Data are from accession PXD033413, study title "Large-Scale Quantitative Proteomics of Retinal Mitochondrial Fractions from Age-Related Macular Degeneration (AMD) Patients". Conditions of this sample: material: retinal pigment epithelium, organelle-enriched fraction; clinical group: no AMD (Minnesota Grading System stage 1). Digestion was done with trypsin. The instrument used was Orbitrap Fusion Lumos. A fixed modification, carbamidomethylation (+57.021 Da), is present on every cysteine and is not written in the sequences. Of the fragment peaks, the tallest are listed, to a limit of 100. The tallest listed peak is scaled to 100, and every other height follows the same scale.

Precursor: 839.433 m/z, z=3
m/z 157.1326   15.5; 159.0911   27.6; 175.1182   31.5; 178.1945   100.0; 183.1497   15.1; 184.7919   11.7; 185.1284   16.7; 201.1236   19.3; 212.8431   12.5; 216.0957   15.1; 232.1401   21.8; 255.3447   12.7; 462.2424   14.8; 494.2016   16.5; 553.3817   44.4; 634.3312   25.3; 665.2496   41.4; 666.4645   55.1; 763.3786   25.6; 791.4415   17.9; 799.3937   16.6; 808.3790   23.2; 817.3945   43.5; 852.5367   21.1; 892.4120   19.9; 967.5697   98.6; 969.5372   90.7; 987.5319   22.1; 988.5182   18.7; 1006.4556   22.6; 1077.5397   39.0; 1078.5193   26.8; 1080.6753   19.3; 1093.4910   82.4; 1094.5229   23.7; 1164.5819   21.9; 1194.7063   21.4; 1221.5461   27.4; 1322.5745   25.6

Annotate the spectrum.
175.1182 -> y1 +R; 462.2424 -> y4 +GMV; 634.3312 -> y6 +TA; 763.3786 -> y7 +E; 892.4120 -> y8 +E; 1006.4556 -> y9 +N; 1093.4910 -> y10 +S; 1221.5461 -> y11 +Q; 1322.5745 -> y12 +T; 553.3817 -> b5; 666.4645 -> b6 +L; 852.5367 -> b7 +W; 967.5697 -> b8 +D; 1080.6753 -> b9 +I; 1194.7063 -> b10 +N; 157.1326 -> int(AL-CO); 185.1284 -> int(AL); 216.0957 -> int(NT); 159.0911 -> Imm-W

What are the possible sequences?
RALLVLWDINTQSNEETAGMVR (0.99)

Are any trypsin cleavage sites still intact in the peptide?
missed=1; after R1.

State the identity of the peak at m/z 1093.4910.
That peak, m/z 1093.4910, is y10: the last 10 residues (SNEETAGMVR), charge 1+.